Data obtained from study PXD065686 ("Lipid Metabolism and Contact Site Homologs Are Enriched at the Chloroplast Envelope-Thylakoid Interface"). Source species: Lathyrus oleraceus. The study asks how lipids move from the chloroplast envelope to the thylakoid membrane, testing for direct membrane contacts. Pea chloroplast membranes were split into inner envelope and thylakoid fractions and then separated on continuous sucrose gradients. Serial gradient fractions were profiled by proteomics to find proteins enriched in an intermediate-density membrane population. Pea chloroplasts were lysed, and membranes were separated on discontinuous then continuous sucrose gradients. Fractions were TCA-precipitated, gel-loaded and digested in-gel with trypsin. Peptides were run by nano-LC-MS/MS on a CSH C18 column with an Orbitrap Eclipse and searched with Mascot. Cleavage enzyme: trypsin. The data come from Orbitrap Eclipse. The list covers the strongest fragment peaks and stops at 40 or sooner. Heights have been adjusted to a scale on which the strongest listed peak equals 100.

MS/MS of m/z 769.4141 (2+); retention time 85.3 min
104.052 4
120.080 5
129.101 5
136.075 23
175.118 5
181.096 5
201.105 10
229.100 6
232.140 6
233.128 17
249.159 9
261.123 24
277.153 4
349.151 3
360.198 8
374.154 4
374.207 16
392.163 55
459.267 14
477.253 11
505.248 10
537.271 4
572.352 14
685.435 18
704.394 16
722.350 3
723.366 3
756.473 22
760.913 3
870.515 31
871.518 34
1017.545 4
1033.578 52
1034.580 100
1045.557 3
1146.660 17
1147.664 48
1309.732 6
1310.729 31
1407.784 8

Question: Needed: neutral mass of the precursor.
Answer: The calculation (m/z − 1.00728) × 2 returns 1536.814 Da.

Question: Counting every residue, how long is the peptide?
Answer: A total of 13 residues.

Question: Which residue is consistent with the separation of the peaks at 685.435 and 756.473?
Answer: Delta = 71.038; match: alanine (A) (residue mass 71.037).

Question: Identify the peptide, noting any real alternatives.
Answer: MPYIYNALIVQGR [99%]

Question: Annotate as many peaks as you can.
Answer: {"104.052": "Imm-M", "136.075": "Imm-Y", "175.118": "y1", "201.105": "a2", "229.100": "b2", "232.140": "y2", "233.128": "internal-PY-CO", "249.159": "internal-YI-CO", "261.123": "internal-PY", "277.153": "internal-YI", "349.151": "internal-YNA", "360.198": "y3", "374.154": "b3-H2O", "374.207": "internal-PYI", "392.163": "b3", "459.267": "y4", "477.253": "a4", "505.248": "b4", "537.271": "internal-PYIY", "572.352": "y5", "685.435": "y6", "722.350": "internal-PYIYNA", "756.473": "y7", "870.515": "y8", "871.518": "y8 13C", "1033.578": "y9", "1146.660": "y10", "1309.732": "y11"}

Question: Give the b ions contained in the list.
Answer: b2, b3 and b4.

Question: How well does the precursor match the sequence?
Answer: Error +0.9 ppm vs. calculated m/z 769.4134.

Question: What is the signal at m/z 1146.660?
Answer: m/z 1146.660 is identified as y10, representing the last 10 residues (IYNALIVQGR), charge 1+.